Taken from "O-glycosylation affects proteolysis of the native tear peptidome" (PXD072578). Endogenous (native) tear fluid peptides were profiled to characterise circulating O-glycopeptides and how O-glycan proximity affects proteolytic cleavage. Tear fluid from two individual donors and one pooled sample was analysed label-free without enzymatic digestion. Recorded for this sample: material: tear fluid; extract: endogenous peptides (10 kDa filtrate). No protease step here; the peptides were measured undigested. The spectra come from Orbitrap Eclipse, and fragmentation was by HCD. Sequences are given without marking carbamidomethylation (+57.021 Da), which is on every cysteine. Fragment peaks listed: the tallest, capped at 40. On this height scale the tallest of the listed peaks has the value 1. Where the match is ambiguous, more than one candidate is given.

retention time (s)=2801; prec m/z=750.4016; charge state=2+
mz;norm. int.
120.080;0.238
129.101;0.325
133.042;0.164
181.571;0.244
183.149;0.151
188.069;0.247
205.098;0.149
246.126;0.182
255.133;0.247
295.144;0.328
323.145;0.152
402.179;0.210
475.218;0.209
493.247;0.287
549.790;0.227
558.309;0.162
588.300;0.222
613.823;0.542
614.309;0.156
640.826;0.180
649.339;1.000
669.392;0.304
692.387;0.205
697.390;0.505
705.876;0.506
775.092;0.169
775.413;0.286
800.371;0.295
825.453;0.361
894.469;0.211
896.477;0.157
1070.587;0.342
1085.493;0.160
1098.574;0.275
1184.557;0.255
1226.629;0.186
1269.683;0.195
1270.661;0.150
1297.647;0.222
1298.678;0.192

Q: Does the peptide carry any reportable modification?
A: No modification to report.

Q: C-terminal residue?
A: Alanine, i.e. A.

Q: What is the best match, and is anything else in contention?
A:
#1 KRDSPIQCIQAIA	99%

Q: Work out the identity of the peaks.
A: Imm-C(cam) (133.042); int. IQC (402.179); b8^2 (493.247); b9^2 (549.790); b10^2 (613.823); b11-NH3^2 (640.826); b11^2 (649.339); b6 (697.390); b12^2 (705.876); b7 (825.453); b9 (1098.574); b10 (1226.629); b11 (1297.647)

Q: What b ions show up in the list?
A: b6, b7, b8, b9, b10, b11 and b12.